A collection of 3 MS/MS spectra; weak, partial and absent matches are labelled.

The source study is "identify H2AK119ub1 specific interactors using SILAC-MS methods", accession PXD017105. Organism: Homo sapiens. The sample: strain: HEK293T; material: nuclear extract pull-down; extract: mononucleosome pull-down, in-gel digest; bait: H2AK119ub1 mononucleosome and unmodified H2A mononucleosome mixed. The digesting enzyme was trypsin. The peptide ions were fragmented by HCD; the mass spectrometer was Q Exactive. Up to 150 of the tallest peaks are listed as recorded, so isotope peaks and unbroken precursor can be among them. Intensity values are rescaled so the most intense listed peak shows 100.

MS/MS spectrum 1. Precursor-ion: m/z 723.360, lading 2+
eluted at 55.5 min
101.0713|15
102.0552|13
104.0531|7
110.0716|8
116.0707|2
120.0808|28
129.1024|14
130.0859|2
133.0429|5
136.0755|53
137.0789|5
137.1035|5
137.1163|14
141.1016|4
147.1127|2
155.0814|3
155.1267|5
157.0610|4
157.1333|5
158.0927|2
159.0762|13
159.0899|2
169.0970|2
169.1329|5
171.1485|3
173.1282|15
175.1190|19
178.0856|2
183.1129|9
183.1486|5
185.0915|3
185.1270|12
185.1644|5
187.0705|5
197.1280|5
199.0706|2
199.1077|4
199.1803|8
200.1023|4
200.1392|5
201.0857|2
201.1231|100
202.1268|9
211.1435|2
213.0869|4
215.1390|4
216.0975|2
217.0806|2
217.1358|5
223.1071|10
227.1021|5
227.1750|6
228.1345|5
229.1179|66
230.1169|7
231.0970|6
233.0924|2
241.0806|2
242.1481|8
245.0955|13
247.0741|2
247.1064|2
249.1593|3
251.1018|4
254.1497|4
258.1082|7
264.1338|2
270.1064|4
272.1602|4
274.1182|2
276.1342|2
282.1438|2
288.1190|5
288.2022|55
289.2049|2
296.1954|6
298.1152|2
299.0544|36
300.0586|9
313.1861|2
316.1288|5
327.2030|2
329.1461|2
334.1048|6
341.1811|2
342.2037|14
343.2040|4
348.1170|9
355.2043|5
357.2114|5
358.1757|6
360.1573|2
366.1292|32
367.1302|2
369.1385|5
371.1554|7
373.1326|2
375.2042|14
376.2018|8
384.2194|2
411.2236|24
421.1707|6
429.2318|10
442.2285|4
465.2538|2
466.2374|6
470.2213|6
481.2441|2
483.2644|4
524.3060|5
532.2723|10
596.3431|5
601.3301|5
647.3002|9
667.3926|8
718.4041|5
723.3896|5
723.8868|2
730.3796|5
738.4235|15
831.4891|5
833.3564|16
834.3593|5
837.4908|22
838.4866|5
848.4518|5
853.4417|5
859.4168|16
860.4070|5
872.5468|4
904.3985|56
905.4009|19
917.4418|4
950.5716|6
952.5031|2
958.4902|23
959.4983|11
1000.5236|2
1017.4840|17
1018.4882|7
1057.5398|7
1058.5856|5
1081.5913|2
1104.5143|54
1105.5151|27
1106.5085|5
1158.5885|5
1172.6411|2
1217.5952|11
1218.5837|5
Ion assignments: 102.06 = imm(E), 158.09 = y1-NH3, 175.12 = y1, 201.12 = a2, 202.13 = a2 iso1, 229.12 = b2, 254.15 = internal-SIA-H2O, 272.16 = internal-SIA, 288.20 = y2, 289.20 = y2 iso1, 342.20 = b3, 343.20 = b3 iso1, 373.13 = internal-AE[Carbamidomethyl]D, 411.22 = b4-H2O, 429.23 = b4, 524.31 = b5-H2O, 532.27 = y4, 647.30 = y5, 833.36 = y6, 834.36 = y6 iso1, 904.40 = y7, 905.40 = y7 iso1, 1017.48 = y8, 1018.49 = y8 iso1, 1104.51 = y9, 1105.52 = y9 iso1, 1217.60 = y10
Match: DIISIAE[Carbamidomethyl]DEDLR (0.70)

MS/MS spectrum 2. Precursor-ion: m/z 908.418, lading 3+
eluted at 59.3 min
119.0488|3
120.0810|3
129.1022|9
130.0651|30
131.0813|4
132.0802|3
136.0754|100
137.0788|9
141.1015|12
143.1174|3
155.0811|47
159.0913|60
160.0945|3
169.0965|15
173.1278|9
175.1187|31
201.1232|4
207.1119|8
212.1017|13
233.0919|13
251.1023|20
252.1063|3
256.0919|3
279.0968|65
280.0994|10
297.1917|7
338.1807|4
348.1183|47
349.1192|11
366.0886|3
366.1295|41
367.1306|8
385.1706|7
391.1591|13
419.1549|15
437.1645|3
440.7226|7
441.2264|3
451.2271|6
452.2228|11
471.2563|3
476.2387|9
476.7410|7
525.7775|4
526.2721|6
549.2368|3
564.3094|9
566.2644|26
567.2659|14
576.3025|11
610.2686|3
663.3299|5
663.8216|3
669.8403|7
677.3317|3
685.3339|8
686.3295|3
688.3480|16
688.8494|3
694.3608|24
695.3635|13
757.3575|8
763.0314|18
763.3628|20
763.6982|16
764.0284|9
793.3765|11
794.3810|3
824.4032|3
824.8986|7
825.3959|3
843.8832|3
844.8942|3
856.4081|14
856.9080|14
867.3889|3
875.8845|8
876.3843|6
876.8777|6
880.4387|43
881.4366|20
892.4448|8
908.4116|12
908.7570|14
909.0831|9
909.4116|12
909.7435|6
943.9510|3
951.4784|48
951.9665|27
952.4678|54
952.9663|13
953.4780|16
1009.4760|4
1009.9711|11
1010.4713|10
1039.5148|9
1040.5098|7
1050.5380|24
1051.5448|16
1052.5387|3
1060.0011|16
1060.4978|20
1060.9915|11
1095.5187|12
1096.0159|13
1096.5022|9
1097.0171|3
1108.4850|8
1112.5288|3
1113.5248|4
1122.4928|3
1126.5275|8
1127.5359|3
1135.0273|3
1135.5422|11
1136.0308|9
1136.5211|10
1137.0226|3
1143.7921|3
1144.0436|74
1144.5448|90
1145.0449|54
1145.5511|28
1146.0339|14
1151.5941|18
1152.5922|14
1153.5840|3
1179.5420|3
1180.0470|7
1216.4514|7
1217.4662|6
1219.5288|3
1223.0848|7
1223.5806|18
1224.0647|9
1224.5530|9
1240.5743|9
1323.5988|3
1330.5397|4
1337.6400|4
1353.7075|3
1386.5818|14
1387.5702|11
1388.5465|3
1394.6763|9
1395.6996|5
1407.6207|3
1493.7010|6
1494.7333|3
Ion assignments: 136.08 = imm(Y), 137.08 = imm(Y) iso1, 141.10 = internal-AP-CO, 159.09 = imm(W), 160.09 = imm(W) iso1, 169.10 = internal-AP, 173.13 = internal-TV-CO, 175.12 = y1, 201.12 = internal-TV, 251.10 = a2, 252.11 = a2 iso1, 279.10 = b2, 280.10 = b2 iso1, 338.18 = y2, 348.12 = b3-H2O, 349.12 = b3-H2O iso1, 366.13 = b3, 367.13 = b3 iso1, 419.15 = b4-H2O, 437.16 = b4, 440.72 = y6(2+), 441.23 = y6(2+) iso1, 452.22 = y3, 476.24 = y7(2+), 476.74 = y7(2+) iso1, 525.78 = y8(2+), 549.24 = y4-NH3, 566.26 = y4, 567.27 = y4 iso1, 576.30 = y9(2+), 677.33 = y5-NH3, 694.36 = y5, 695.36 = y5 iso1, 880.44 = y6, 881.44 = y6 iso1, 908.41 = precursor(3+), 951.48 = y7, 1009.48 = y18(2+), 1050.54 = y8, 1051.54 = y8 iso1, 1060.00 = y19(2+), 1060.50 = y19(2+) iso1, 1060.99 = y19(2+) iso2, 1095.52 = y20(2+), 1096.02 = y20(2+) iso1, 1135.03 = y21-H2O(2+), 1135.54 = y21-NH3(2+), 1144.04 = y21(2+), 1144.54 = y21(2+) iso1, 1145.04 = y21(2+) iso2, 1145.55 = y21(2+) iso3, 1151.59 = y9, 1152.59 = y9 iso1, 1223.08 = y23(2+), 1223.58 = y23(2+) iso1, 1386.58 = b15, 1394.68 = y11
Match: YDSAPATDGSGTALGWTVAWKNNYR with a sodium ion in place of a proton (+21.982 Da) (unlocalised) (0.90)

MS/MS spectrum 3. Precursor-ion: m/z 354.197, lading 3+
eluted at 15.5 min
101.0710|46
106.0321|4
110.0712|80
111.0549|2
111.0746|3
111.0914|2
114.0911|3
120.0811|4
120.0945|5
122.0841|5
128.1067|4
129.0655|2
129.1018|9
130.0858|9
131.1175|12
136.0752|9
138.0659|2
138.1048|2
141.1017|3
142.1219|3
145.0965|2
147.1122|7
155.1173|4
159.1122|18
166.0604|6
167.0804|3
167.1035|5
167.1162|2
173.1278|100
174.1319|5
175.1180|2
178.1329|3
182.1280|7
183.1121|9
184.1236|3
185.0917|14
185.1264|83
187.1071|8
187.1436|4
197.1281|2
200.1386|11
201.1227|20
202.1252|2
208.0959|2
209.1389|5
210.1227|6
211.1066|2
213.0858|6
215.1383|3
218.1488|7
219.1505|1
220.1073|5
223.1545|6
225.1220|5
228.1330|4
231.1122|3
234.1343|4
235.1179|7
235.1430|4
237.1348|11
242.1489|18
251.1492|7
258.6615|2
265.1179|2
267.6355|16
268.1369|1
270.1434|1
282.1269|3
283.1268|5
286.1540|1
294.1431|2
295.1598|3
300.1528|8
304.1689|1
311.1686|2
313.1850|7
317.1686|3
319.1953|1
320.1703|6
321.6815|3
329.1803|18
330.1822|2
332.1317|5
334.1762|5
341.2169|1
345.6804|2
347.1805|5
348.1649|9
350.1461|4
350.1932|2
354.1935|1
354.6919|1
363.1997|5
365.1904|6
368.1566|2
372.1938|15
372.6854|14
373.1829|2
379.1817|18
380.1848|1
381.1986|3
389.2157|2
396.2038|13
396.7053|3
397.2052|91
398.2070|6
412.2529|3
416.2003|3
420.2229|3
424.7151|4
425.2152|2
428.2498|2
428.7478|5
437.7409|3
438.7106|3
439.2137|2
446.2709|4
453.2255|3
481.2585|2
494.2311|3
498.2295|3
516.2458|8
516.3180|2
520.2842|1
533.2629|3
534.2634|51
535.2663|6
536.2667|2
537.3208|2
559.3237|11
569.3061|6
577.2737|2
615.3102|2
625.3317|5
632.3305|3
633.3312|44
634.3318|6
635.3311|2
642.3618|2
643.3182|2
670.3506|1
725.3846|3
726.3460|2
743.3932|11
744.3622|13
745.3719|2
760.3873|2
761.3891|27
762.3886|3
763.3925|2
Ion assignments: 101.07 = imm(Q), 110.07 = imm(H), 111.07 = imm(H) iso1, 159.11 = a2, 167.12 = y1-H2O, 173.13 = internal-SL-CO, 174.13 = internal-SL-CO iso1, 183.11 = internal-SL-H2O, 185.09 = internal-PD-CO, 185.13 = y1, 187.11 = b2, 200.14 = internal-QV-CO, 201.12 = internal-SL, 202.13 = internal-SL iso1, 209.14 = internal-VH-CO, 213.09 = internal-PD, 228.13 = internal-QV, 235.12 = internal-HP, 237.13 = internal-VH, 242.15 = internal-LQ, 267.64 = y4(2+), 268.14 = y4(2+) iso1, 283.13 = y2-NH3, 300.15 = y2, 311.17 = internal-SLQ-H2O, 317.17 = y5(2+), 329.18 = internal-SLQ, 330.18 = internal-SLQ iso1, 341.22 = internal-LQV, 350.15 = internal-HPD, 354.19 = precursor(3+), 365.19 = internal-QVH, 372.19 = y6-H2O(2+), 372.69 = y6-NH3(2+), 381.20 = y6(2+), 397.21 = y3, 398.21 = y3 iso1, 428.25 = b4, 437.74 = y7(2+), 481.26 = y8(2+), 534.26 = y4, 535.27 = y4 iso1, 536.27 = y4 iso2, 633.33 = y5, 634.33 = y5 iso1, 635.33 = y5 iso2, 744.36 = y6-NH3, 745.37 = y6-NH3 iso1, 761.39 = y6, 762.39 = y6 iso1, 763.39 = y6 iso2
Match: VSLQVHPDR[Label:13C(6)15N(4)] (0.99)
Monoisotopic mass: 1059.5701 Da; Order not fixed by the main ion series: none